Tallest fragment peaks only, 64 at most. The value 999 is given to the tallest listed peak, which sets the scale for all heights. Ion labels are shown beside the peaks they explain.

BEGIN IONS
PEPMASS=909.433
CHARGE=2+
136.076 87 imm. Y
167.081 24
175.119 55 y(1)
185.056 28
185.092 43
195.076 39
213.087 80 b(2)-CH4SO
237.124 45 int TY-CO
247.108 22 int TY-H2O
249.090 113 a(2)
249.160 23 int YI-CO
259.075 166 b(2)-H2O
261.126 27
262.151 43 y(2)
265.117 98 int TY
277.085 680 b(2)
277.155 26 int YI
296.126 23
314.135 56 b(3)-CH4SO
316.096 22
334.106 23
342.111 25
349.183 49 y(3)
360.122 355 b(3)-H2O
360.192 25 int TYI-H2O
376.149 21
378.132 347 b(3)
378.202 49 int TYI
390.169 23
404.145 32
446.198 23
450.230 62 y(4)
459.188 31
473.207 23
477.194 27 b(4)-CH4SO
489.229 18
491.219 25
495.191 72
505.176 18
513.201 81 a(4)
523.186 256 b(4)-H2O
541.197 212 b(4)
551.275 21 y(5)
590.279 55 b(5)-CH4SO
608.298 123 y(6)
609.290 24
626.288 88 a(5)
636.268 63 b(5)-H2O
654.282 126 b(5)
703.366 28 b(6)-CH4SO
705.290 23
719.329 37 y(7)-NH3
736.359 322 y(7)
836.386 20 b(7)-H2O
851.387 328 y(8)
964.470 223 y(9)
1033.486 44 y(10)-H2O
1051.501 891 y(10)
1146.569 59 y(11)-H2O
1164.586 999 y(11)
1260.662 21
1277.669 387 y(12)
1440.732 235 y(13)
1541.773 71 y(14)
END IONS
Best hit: M[+15.9949]ETYILSLDQGTTSSR
Confidence: very high
Other contenders: none close
Mods: oxidation on M1; Monoisotopic mass: 1816.8513 Da; Explained intensity: 92%; Backbone bonds with an ion: 14 of 15; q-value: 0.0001; Source protein: Glycerol kinase (glpK, P18157); Position in protein: 1-16; Taxon: Bacillus subtilis

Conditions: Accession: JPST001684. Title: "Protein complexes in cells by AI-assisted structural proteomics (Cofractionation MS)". Species sampled: Bacillus subtilis subsp. subtilis str. 168. Experimental condition: strain: 168. The enzyme used for digestion was trypsin. Spectra were acquired on Q Exactive.